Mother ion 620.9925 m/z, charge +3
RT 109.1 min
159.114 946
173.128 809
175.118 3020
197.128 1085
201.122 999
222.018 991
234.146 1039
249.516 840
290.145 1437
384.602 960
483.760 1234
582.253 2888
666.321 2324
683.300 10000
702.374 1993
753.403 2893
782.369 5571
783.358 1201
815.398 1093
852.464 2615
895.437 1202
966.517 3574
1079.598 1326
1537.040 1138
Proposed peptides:
  FGH[Carbamidomethyl]LGLAVNLVTYEDR | 50%
  [Carbamidomethyl]-FGHLGLAVNLVTYEDR | 15%
  something unlisted | 35%
Localization is not certain.
Precursor neutral mass: 1859.956 Da
Annotation (best match):
- 173.128: internal-VT-28
- 175.118: y1
- 201.122: internal-VT
- 290.145: y2
- 483.760: b9^2
- 582.253: y4
- 683.300: y5
- 753.403: b7
- 782.369: y6
- 852.464: b8
- 895.437: y7
- 966.517: b9
- 1079.598: b10

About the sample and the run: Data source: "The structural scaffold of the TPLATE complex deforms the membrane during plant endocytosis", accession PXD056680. Organism(s): Arabidopsis thaliana. Proteolysis was carried out with trypsin.